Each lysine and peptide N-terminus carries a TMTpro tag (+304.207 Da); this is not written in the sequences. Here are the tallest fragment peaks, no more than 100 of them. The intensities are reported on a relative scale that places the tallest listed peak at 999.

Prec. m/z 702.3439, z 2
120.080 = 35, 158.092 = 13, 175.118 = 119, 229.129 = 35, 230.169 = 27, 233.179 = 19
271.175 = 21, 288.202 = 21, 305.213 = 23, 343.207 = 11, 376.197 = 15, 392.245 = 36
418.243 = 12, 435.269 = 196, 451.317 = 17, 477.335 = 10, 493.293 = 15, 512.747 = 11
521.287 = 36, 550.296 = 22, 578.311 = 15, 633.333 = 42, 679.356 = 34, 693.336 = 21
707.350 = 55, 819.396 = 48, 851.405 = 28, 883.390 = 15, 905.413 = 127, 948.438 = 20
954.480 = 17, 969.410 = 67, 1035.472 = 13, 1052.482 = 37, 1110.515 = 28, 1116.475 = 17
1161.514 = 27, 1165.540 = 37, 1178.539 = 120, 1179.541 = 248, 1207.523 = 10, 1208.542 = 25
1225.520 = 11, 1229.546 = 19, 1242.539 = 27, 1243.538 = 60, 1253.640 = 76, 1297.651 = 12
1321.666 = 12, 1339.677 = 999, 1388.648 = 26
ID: SEGEM[+15.9949]DFLR - 99%
Modifications: oxidation on M5 | Bonds covered: 8 of 8 | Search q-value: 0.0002 | Neutral mass: 1402.673 Da | Order not fixed by the main ion series: none
Ion assignments:
175.118 y1
288.202 y2
435.269 y3
550.296 y4
883.390 y7
392.245 b1
521.287 b2
578.311 b3
707.350 b4
969.410 b6
1116.475 b7
158.092 y1-NH3
271.175 y2-NH3
418.243 y3-NH3
633.333 y5-CH4SO
819.396 y7-CH4SO
948.438 y8-CH4SO
905.413 b6-CH4SO
1052.482 b7-CH4SO
493.293 a2
679.356 a4
693.336 precursor-H2O^2+
120.080 F immonium
305.213 whole tag

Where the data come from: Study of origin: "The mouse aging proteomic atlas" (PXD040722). The sample was sourced from Mus musculus. Experimental condition: strain: C57BL/6J; genotype: wild type; mixed in run: ages 6, 15, 24 and 30 months. Digestion: trypsin. Data acquired on Orbitrap Fusion Lumos.